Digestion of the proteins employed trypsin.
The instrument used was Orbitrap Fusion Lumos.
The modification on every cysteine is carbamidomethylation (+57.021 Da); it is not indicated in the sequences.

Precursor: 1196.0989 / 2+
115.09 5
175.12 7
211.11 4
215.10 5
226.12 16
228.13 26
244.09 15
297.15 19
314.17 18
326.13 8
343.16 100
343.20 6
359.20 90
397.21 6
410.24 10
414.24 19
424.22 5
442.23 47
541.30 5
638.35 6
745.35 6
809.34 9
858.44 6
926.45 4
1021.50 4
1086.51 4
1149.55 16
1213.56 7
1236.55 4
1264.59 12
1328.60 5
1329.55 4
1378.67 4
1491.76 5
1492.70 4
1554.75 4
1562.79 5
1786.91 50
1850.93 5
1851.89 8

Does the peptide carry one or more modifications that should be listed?
Yes, it carries oxidation on M16.

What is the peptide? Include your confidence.
VQDVVPQALLDQYLSM[+15.9949]TDPSR (prob. 99%)

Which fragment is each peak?
y1: 175.12
b2-NH3: 211.11
int DV: 215.10
int PQ: 226.12
b2: 228.13
int QD: 244.09
int PQA: 297.15
int DVV: 314.17
b3-NH3: 326.13
b3: 343.16
y3: 359.20
int PQAL: 410.24
a4: 414.24
b4-H2O: 424.22
b4: 442.23
b5: 541.30
b6: 638.35
y7-CH4SO: 745.35
y7: 809.34
y8-CH4SO: 858.44
y9-CH4SO: 1021.50
y10: 1213.56
y11: 1328.60
y13: 1554.75
y16-CH4SO: 1786.91
y16: 1850.93

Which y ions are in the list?
y1, y3, y7, y10, y11, y13 and y16.